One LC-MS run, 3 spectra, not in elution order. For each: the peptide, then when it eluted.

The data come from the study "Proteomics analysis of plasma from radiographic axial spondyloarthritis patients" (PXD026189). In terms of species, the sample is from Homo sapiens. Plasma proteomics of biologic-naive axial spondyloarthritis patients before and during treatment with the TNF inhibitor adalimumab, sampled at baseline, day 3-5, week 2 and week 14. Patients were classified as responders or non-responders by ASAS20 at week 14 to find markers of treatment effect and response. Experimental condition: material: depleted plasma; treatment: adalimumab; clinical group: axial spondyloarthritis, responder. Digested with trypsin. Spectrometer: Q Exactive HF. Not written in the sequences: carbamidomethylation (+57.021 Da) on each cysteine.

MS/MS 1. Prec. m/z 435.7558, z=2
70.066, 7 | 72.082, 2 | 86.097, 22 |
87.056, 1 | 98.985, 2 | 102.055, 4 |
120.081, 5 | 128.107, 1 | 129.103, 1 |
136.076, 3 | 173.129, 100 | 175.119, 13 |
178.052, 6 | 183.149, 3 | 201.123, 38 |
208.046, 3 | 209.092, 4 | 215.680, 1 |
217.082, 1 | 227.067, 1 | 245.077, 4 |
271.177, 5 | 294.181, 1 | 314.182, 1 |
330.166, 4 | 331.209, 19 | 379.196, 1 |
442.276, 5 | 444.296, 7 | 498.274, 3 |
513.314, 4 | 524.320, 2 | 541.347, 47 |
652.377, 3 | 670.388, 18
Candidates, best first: {"SIEPIGVR": "99%"}
Fragment assignments: a2 173.129, y5 541.347, b2 201.123, L/I immonium 86.097, y3 331.209, y6 670.388, y1 175.119, P immonium 70.066, y4 444.296, y5(2+) 271.177, b3 330.166, E immonium 102.055, y6-H2O 652.377, y5-NH3 524.320, V immonium 72.082, y3-NH3 314.182
Elution time: 35.1 minutes

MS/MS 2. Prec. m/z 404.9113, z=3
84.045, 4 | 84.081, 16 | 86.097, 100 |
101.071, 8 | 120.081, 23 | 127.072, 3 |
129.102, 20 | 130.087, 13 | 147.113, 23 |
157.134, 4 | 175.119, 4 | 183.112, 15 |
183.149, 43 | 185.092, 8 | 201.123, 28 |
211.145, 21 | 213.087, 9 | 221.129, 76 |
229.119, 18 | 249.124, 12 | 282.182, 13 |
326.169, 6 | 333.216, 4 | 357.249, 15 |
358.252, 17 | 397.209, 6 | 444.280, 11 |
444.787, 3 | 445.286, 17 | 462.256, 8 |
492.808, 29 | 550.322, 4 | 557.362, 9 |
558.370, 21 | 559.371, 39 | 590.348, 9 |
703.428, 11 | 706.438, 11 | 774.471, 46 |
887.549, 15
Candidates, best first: {"IN(+0.98)PLALKESVK": "99%"}
Fragment assignments: L/I immonium 86.097, y7 774.471, internal PL-CO 183.149, y9(2+) 492.808, a2 201.123, y1 147.113, internal PL 211.145, y1-H2O 129.102, b2 229.119, K-NH3 immonium 84.081, y8 887.549, internal PLA 282.182, y1-NH3 130.087, y6 703.428, y8(2+) 444.280, y5 590.348, internal N(+0.98)P 213.087, y4 462.256, internal N(+0.98)P-CO 185.092, b3 326.169, internal N(+0.98)PLA 397.209, y10(2+) 550.322, E-H2O immonium 84.045, y3 333.216
Elution time: 44.2 minutes

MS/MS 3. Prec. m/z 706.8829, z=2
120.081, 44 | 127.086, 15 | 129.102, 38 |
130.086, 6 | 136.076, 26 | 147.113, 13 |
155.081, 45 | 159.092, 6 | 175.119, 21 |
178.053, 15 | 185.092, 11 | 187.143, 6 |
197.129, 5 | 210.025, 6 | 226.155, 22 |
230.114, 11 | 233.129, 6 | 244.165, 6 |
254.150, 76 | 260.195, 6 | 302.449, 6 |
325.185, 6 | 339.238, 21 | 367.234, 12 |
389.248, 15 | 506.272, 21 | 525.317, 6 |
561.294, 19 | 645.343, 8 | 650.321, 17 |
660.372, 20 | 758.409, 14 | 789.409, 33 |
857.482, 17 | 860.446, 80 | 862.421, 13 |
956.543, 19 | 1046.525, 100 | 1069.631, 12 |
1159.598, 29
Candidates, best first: {"GPVIWAEVGDTIR": "99%"}
Fragment assignments: y9 1046.525, y8 860.446, b3 254.150, b2 155.081, y7 789.409, a3 226.155, y1 175.119, a4 339.238, y6 660.372, y5 561.294, a2 127.086, y3 389.248, b4 367.234, W immonium 159.092, internal PV 197.129
Elution time: 74.5 minutes